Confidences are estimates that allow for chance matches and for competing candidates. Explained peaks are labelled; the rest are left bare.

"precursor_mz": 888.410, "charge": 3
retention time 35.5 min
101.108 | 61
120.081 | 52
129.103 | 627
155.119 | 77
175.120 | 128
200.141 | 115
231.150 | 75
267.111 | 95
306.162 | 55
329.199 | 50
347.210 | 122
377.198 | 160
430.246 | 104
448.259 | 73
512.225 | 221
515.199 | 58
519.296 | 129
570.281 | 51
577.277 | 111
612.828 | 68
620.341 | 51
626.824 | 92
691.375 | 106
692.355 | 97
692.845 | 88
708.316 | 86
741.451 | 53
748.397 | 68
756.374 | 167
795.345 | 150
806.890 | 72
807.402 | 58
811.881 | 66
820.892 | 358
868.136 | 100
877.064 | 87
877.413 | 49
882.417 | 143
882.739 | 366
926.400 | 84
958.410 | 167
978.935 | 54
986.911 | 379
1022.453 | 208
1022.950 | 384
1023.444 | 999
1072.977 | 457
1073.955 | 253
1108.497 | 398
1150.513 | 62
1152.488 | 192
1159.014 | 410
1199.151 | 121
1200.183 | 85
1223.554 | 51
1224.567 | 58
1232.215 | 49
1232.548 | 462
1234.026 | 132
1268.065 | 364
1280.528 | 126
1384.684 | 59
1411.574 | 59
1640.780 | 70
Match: unassigned

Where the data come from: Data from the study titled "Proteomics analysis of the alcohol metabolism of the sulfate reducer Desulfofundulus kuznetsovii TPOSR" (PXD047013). Origin (species): Desulfofundulus sp. TPOSR. Protease used: trypsin. Fragment spectra were generated by HCD and measured on Orbitrap Exploris 480.